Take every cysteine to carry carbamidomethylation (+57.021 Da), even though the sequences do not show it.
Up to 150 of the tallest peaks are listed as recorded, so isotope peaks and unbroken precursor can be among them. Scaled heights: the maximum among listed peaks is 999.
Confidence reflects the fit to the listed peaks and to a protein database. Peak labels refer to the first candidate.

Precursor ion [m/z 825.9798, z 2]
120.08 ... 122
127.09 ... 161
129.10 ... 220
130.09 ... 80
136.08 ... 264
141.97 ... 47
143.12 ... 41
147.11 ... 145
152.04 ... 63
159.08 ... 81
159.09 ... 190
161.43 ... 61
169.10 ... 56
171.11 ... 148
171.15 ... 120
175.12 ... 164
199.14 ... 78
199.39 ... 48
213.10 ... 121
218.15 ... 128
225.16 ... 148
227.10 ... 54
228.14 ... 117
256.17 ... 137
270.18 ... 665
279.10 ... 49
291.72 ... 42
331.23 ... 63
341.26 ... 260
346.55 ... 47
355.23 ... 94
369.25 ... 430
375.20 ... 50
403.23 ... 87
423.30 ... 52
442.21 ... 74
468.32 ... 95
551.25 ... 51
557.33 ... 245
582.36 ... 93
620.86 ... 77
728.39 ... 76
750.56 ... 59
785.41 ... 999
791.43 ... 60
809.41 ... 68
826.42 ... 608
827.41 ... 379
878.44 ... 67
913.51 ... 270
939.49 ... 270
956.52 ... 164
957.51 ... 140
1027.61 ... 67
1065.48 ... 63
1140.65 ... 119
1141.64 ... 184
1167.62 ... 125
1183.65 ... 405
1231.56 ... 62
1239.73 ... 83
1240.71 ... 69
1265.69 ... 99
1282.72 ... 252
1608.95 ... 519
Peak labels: 129.10 (y1-H2O); 130.09 (y1-NH3); 143.12 (a2); 147.11 (y1); 171.11 (b2); 171.15 (internal VV-CO); 199.14 (internal VV); 218.15 (y2); 227.10 (internal PE); 228.14 (internal NL); 256.17 (internal GVV); 270.18 (b3); 331.23 (y3); 341.26 (a4); 355.23 (internal GVVV); 369.25 (b4); 468.32 (b5); 557.33 (y5); 582.36 (b6); 728.39 (y7); 785.41 (y8); 939.49 (y9-NH3); 956.52 (y9); 1183.65 (y11); 1265.69 (y12-NH3); 1282.72 (y12)
Top candidate: IGVVVNLK[Carbamyl]GGNPELAK
Estimated confidence: very likely
Other contenders: n/a
Molecular formula: C73H127N21O22
Bonds covered: 12 of 15
Protein match: Elongation factor Ts (tsf, O82851)
Neutral mass: 1649.945 Da

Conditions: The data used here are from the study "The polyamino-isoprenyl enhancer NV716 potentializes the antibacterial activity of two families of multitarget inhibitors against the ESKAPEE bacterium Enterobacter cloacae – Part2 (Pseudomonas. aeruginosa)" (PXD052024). The sample derives from Pseudomonas aeruginosa BWHPSA046. Sample details: strain: PAO1; material: total cell lysate; extract: streptavidin enrichment of desthiobiotin-clicked proteins. The protein sample was treated with trypsin for digestion. MS/MS acquired on Q Exactive Plus. Fragment peaks have been charge-reduced to 1+ wherever their charge could be determined.